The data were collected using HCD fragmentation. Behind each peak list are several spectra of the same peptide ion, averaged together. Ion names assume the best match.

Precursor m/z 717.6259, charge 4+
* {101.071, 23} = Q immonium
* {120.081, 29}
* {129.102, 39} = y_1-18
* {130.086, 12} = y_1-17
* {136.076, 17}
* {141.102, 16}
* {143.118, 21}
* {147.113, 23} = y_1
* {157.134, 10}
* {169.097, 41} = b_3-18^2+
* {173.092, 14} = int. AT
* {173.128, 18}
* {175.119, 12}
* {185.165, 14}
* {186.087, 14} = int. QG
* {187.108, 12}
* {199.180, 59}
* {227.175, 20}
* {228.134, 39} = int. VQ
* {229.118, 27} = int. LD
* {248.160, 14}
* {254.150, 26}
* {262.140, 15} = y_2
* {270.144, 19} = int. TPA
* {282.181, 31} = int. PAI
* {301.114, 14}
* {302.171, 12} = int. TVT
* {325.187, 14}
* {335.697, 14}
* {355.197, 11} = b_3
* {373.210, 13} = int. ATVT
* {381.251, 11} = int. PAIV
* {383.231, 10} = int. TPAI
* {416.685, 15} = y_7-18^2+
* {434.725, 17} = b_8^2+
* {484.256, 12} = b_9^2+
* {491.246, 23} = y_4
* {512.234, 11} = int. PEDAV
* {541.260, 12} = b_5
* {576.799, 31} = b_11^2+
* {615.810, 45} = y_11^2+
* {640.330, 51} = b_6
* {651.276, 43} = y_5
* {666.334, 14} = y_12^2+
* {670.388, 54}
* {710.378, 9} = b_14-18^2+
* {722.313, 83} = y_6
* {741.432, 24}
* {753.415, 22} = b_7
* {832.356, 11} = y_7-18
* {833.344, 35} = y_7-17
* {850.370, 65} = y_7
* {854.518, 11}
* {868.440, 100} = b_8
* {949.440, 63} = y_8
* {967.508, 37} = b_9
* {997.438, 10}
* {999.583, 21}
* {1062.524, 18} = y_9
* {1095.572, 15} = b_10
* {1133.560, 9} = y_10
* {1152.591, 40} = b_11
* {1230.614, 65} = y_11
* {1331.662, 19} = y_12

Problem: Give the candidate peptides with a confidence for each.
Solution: KPEDAVLDVQGIATVTPAIVQAC[+57.0215]TQDK [firm, 99%]